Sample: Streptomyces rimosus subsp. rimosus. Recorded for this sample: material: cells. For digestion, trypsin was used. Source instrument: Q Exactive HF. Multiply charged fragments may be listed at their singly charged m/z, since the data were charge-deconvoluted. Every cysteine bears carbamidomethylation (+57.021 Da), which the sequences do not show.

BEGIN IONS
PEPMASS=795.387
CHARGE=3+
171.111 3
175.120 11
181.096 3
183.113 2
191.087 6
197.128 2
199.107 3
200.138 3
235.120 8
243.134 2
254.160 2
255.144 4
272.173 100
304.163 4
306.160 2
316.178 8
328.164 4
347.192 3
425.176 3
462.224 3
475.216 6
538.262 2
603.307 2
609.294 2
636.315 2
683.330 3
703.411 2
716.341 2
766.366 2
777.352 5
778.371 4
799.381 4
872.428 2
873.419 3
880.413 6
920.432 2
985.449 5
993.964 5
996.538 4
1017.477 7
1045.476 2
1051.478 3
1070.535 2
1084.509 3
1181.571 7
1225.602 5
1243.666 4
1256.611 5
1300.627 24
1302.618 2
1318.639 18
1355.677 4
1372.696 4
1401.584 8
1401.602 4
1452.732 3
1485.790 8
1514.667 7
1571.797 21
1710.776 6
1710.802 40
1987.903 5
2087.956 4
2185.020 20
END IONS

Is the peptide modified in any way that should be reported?
No, none to report.

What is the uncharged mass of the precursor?
Evaluating 3 × (m/z − 1.00728) gives 2383.139 Da.

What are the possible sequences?
AKPTFEPVISCHHNYVAEER
How sure: 99%

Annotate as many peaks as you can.
175.120 -> y1 | 183.113 -> b2-17 | 200.138 -> b2 | 304.163 -> y2 | 475.216 -> internal PTFE | 603.307 -> y5 | 766.366 -> y6 | 880.413 -> y7 | 920.432 -> y15(2+) | 985.449 -> y16-17(2+) | 993.964 -> y16(2+) | 1017.477 -> y8 | 1084.509 -> y18-17(2+) | 1401.602 -> y11 | 1514.667 -> y12 | 1710.802 -> y14 | 2087.956 -> y17 | 2185.020 -> y18

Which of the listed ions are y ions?
y1, y2, y5, y6, y7, y8, y11, y12, y14, y15, y16, y17 and y18.

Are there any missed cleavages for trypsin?
Missed sites: 0.

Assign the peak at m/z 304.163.
mz=304.163; ion=y2; description=the last 2 residues (ER), charge 1+